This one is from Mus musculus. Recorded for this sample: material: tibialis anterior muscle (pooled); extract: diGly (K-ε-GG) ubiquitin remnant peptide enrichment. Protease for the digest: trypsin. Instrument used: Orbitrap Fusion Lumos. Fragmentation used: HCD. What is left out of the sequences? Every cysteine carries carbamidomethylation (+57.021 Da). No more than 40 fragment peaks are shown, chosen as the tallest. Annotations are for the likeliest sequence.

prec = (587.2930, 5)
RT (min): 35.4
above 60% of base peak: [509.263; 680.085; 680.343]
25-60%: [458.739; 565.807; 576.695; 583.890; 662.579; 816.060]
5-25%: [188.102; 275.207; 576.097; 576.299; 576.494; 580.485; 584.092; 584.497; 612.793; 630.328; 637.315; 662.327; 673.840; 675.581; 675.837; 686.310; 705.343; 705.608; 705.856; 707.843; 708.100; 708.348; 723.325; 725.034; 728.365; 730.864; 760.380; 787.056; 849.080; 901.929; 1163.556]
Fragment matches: 458.739 (y7 2+) | 509.263 (y8 2+) | 565.807 (y9 2+) | 630.328 (y10 2+) | 673.840 (y11 2+) | 730.864 (y13 2+) | 725.034 (y19 3+) | 787.056 (y20 3+) | 816.060 (y21 3+) | 849.080 (y22 3+) | 901.929 (b17 2+) | 188.102 (a2) | 583.890 (prec-NH3 5+) | 584.092 (prec-NH3 5+ iso1)
Proposed sequence: NTATVSWKRPTDDGGSEITGYHVERR - strong, 90%
Chemical formula: C124H194N40O43
Theoretical neutral mass: 2931.4223 Da
Error: +2.1 ppm
Share of listed intensity explained: 42%
Bonds covered: 10 of 25
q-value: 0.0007
Source protein: Titin (Ttn, A2ASS6)
Location: 22375-22400
Taxon: Mus musculus
Order not shown by the fragments: N1-T4, K8-D13, G20-R26